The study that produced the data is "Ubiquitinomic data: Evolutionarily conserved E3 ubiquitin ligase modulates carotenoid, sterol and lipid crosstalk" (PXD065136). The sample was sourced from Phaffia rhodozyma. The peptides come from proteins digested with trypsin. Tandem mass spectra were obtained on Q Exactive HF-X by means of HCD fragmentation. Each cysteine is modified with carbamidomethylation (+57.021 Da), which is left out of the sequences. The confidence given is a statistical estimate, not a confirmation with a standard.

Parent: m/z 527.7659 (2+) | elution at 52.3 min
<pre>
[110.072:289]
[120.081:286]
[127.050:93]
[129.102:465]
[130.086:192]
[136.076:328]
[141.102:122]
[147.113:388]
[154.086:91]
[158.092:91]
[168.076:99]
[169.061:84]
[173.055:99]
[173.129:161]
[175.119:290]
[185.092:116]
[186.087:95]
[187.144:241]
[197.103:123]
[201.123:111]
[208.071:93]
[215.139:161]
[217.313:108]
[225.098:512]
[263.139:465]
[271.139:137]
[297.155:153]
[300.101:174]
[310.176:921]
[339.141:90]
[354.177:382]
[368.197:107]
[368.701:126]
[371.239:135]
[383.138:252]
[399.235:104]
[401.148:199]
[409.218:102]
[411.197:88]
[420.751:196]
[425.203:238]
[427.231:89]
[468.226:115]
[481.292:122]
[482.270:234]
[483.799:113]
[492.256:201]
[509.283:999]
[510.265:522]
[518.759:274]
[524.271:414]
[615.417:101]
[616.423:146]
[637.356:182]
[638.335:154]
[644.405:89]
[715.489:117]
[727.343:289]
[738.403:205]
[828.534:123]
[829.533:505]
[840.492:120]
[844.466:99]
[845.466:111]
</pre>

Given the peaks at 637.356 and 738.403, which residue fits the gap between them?
Spacing 101.047 -> threonine (T), residue mass 101.048.

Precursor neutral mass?
It is 1053.517 Da, since (m/z − 1.00728) × 2 gives that value.

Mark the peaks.
y1 +K (147.113), y2 +Y (310.176), y3 +D (425.203), y4 +V (524.271), y5 +I (637.356), y6 +T (738.403), b2 +QG (186.087), y1-18 (129.102), y1-17 (130.086), b2-18 (168.076), b2-17 (169.061), b3-17 (300.101), b4-17 (401.148), b7-18 (727.343), a2 (158.092), precursor-18^2 (518.759), imm Y (136.076)

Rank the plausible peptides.
1. QGMTIVDYK (firm, 99%)

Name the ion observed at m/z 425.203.
That's y3 at m/z 425.203, in other words the last 3 residues (DYK), charge 1+.

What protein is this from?
ATP binding cassette (ABC, J7HHH9), residues 594 to 602; the same sequence is also encoded elsewhere (other genes: 1).